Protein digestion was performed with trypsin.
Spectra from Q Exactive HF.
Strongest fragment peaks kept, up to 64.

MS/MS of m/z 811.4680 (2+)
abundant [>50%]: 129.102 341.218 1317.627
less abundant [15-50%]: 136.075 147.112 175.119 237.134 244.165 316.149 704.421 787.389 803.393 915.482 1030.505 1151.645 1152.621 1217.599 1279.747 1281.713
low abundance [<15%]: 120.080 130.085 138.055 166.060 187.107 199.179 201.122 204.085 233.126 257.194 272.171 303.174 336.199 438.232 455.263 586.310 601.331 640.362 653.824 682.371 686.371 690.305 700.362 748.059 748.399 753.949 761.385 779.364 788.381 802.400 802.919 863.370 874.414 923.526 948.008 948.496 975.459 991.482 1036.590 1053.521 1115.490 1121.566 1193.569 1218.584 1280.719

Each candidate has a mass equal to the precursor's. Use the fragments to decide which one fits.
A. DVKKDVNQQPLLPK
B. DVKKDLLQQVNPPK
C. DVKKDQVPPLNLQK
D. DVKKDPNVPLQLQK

Answer: B (DVKKDLLQQVNPPK).

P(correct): 99%
Annotation:
- 147.112: y1
- 244.165: y2
- 341.218: y3
- 455.263: y4
- 923.526: y8
- 1151.645: y10
- 1279.747: y11
- 640.362: y11^2
- 704.421: y12^2
- 753.949: y13^2
- 586.310: b5
- 1281.713: b11
- 129.102: y1-18
- 130.085: y1-17
- 438.232: y4-17
- 682.371: b6-17
- 187.107: a2